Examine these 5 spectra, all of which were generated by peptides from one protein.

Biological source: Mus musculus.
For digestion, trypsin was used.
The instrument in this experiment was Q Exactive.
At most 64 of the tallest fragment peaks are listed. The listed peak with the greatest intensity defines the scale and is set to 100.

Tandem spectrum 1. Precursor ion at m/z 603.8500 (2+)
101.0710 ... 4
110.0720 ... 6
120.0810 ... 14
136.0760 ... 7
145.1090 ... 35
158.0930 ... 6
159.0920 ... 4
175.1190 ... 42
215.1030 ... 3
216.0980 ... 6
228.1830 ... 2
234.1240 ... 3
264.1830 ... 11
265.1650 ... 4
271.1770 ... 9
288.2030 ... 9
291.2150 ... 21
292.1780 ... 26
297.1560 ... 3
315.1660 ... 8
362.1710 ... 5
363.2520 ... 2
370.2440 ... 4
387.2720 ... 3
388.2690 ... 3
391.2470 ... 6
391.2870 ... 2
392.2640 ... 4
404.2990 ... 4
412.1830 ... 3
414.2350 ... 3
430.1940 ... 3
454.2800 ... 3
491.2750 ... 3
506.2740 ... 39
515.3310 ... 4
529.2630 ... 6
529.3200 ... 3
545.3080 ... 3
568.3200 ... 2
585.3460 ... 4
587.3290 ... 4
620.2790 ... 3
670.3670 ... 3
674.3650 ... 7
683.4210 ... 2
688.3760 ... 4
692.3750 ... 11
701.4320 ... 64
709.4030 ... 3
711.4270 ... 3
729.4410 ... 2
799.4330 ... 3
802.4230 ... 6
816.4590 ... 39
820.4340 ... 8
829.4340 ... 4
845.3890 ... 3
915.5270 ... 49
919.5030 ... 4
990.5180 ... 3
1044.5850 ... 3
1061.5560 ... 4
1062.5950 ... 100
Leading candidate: (+144.10)-FVDVSQVIR
Est. probability: 99%
Fragment matches: 175.1190: y1, 288.2030: y2, 387.2720: y3, 515.3310: y4, 701.4320: y6, 816.4590: y7, 915.5270: y8, 292.1780: b1, 391.2470: b2, 506.2740: b3, 692.3750: b5, 820.4340: b6, 919.5030: b7, 158.0930: y1-NH3, 271.1770: y2-NH3, 370.2440: y3-NH3, 683.4210: y6-H2O, 799.4330: y7-NH3, 587.3290: b4-H2O, 674.3650: b5-H2O, 802.4230: b6-H2O, 264.1830: a1, 363.2520: a2, 215.1030: internal-VD, 216.0980: internal-SQ, 297.1560: internal-VSQ-H2O, 315.1660: internal-VSQ, 414.2350: internal-VSQV, 430.1940: internal-DVSQ, 101.0710: immonium Q, 120.0810: immonium F, 145.1090: tag ion

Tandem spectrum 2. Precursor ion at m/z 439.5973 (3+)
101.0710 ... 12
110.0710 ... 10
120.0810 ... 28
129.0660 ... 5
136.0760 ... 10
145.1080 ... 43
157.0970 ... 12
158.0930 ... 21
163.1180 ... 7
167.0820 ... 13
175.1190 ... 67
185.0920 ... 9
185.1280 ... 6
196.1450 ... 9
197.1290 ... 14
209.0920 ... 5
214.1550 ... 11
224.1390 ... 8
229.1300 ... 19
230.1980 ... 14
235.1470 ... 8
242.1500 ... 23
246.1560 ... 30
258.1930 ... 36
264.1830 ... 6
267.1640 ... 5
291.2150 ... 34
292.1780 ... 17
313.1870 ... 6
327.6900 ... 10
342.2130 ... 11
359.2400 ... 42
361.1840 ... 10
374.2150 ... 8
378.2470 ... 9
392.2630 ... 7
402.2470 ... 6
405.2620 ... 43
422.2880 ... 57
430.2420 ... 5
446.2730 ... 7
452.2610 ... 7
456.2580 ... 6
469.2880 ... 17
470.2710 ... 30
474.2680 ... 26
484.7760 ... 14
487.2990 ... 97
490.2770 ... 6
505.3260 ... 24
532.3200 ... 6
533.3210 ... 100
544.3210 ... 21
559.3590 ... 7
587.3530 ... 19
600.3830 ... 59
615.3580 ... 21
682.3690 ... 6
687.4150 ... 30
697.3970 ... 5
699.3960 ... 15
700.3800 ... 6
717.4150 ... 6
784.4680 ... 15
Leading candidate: (+144.10)-LFQPSIQLAR
Est. probability: 99%
Fragment matches: 175.1190: y1, 246.1560: y2, 359.2400: y3, 487.2990: y4, 600.3830: y5, 687.4150: y6, 784.4680: y7, 258.1930: b1, 405.2620: b2, 533.3210: b3, 158.0930: y1-NH3, 229.1300: y2-NH3, 342.2130: y3-NH3, 469.2880: y4-H2O, 470.2710: y4-NH3, 699.3960: b5-H2O, 700.3800: b5-NH3, 230.1980: a1, 505.3260: a3, 157.0970: internal-PS-CO, 167.0820: internal-PS-H2O, 185.0920: internal-PS, 185.1280: internal-LA, 214.1550: internal-IQ-CO, 242.1500: internal-IQ, 313.1870: internal-QLA, 101.0710: immonium Q, 120.0810: immonium F, 145.1080: tag ion

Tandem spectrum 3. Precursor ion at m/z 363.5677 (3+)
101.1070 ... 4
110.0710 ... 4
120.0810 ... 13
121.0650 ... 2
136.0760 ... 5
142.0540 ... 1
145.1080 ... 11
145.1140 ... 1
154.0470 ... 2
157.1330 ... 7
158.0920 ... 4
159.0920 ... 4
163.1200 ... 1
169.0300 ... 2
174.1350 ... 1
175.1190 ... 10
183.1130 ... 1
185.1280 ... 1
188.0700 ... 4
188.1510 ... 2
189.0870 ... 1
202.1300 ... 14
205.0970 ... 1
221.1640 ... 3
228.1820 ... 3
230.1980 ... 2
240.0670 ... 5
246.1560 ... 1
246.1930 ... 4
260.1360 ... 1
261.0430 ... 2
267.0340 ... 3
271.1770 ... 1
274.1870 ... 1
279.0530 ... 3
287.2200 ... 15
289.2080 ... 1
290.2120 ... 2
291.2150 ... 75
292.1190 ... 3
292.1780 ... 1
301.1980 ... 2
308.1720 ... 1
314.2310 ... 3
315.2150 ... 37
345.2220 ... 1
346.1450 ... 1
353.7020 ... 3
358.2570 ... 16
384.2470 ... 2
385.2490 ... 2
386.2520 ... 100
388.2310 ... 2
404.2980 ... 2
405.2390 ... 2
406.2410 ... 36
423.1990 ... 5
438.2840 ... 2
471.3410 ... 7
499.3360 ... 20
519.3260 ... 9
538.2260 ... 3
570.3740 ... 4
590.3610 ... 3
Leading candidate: (+144.10)-GLAIALDK(+144.10)
Est. probability: 99%
Fragment matches: 291.2150: y1, 406.2410: y2, 519.3260: y3, 590.3610: y4, 202.1300: b1, 315.2150: b2, 386.2520: b3, 499.3360: b4, 570.3740: b5, 274.1870: y1-NH3, 388.2310: y2-H2O, 174.1350: a1, 287.2200: a2, 358.2570: a3, 471.3410: a4, 157.1330: internal-LA-CO, 185.1280: internal-LA, 145.1080: tag ion

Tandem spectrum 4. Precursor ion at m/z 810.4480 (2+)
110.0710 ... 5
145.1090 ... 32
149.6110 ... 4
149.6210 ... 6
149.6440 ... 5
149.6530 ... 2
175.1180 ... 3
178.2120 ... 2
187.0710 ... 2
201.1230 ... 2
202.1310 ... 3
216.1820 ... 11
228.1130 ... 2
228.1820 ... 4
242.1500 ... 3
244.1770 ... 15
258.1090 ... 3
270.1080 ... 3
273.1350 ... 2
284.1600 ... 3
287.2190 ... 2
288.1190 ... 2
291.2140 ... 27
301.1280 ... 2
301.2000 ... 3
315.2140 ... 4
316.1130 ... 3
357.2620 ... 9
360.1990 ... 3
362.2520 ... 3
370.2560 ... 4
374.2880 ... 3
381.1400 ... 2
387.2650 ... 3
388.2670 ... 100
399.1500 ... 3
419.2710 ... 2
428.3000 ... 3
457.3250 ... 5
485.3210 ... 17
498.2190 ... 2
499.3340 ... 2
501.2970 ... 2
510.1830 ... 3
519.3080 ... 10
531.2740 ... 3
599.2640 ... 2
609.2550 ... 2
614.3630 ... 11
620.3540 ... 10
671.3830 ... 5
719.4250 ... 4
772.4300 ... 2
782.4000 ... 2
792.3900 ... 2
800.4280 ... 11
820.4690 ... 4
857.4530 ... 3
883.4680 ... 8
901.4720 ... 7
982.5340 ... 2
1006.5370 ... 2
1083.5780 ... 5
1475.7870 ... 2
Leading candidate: (+144.10)-VLQEGETVTMPK(+144.10)
Est. probability: 99%
Fragment matches: 291.2140: y1, 388.2670: y2, 519.3080: y3, 620.3540: y4, 719.4250: y5, 820.4690: y6, 1006.5370: y8, 244.1770: b1, 357.2620: b2, 485.3210: b3, 614.3630: b4, 671.3830: b5, 800.4280: b6, 901.4720: b7, 370.2560: y2-H2O, 501.2970: y3-H2O, 883.4680: b7-H2O, 982.5340: b8-H2O, 1083.5780: b9-H2O, 216.1820: a1, 457.3250: a3, 772.4300: a6, 187.0710: internal-EG, 201.1230: internal-TV, 242.1500: internal-LQ, 258.1090: internal-QE, 270.1080: internal-GET-H2O, 288.1190: internal-GET, 316.1130: internal-EGE, 145.1090: tag ion

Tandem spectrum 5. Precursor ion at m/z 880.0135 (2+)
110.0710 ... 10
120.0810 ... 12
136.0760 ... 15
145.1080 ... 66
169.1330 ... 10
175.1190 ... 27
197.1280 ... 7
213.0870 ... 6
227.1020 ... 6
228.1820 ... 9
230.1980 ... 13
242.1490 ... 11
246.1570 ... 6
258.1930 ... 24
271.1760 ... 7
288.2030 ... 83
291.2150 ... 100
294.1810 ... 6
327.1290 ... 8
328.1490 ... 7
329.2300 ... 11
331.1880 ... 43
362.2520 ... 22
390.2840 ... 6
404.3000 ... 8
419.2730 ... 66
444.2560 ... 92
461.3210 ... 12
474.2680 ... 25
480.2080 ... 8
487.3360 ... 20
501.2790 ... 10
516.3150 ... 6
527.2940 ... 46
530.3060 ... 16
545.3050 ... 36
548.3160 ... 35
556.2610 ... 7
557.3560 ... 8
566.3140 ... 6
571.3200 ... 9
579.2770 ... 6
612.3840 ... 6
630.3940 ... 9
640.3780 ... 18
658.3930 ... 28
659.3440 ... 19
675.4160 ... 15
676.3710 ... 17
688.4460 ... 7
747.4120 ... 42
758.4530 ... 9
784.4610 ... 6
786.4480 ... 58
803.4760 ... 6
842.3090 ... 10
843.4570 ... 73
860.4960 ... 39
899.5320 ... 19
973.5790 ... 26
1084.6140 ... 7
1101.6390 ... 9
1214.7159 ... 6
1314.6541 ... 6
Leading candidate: (+144.10)-LADTLQILAQEGAK(+144.10)
Est. probability: 99%
Fragment matches: 291.2150: y1, 362.2520: y2, 419.2730: y3, 548.3160: y4, 676.3710: y5, 747.4120: y6, 860.4960: y7, 973.5790: y8, 1101.6390: y9, 1214.7159: y10, 258.1930: b1, 329.2300: b2, 444.2560: b3, 545.3050: b4, 658.3930: b5, 786.4480: b6, 899.5320: b7, 530.3060: y4-H2O, 659.3440: y5-NH3, 1084.6140: y9-NH3, 527.2940: b4-H2O, 640.3780: b5-H2O, 230.1980: a1, 630.3940: a5, 758.4530: a6, 242.1490: internal-LQ, 145.1080: tag ion

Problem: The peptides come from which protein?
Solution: Glutathione hydrolase 1 proenzyme (Ggt1, Q60928).

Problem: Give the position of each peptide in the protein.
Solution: LFQPSIQLAR (155-164), GLAIALDK (172-179), VLQEGETVTMPK (200-211), LADTLQILAQEGAK (212-225), FVDVSQVIR (334-342).

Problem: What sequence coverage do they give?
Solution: 9% of the protein: 53 of 568 residues.